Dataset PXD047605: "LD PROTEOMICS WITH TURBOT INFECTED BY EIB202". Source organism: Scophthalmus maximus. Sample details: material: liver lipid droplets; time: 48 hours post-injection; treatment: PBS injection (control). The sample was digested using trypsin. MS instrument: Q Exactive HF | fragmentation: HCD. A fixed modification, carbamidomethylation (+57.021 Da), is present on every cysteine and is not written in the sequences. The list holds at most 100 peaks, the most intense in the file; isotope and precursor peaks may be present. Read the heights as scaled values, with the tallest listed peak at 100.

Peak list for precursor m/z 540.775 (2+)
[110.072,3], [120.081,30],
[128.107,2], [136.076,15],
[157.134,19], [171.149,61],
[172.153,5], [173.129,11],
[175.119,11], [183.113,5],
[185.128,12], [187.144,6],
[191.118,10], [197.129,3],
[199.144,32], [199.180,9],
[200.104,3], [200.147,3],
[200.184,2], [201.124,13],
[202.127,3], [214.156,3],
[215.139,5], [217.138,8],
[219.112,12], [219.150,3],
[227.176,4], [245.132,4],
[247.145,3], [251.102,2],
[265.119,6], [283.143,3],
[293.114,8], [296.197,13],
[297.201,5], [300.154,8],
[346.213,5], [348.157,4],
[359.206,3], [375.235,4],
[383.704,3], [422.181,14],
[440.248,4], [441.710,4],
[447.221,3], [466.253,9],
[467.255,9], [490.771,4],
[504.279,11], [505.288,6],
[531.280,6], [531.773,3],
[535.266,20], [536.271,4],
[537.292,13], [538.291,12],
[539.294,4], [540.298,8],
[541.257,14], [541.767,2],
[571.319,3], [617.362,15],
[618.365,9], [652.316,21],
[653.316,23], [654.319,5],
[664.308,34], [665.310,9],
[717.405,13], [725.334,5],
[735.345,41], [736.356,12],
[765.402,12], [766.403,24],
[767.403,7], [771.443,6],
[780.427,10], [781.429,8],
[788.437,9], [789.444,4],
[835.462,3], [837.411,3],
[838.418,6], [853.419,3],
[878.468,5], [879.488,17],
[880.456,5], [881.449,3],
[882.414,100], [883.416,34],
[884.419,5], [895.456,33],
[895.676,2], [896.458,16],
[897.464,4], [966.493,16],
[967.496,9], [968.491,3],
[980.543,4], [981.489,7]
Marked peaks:
- 175.119: y1
- 422.181: y3
- 535.266: y4
- 664.308: y5
- 735.345: y6
- 882.414: y7
- 441.710: y7++
- 981.489: y8
- 199.144: b2
- 346.213: b3
- 171.149: a2
- 531.773: parent-H2O++
- 173.129: int. LS-CO
- 183.113: int. LS-H2O
- 191.118: int. FA-CO
- 201.124: int. LS
- 219.112: int. FA
- 219.150: int. VF-CO
- 247.145: int. VF
- 348.157: int. FAE
- 447.221: int. VFAE
- 120.081: Imm-F
- 172.153: a2 M+1
- 200.147: b2 M+1
- 202.127: int. LS M+1
- 536.271: y4 M+1
- 665.310: y5 M+1
- 883.416: y7 M+1
- 884.419: y7 M+2
Assignment: VVFAELSCR
Match confidence: 0.90
Modified residues: only the fixed ones | Molecular formula: C47H77N13O14S | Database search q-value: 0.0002 | Observed mass: 1079.535 Da | Stretches of unproven order: S7-C8
Probably mixed in: LANYLETVR, 2+, precursor 539.80. Ions: b2 185.128, y3 375.235, y4 504.279, y5 617.362, y6 780.427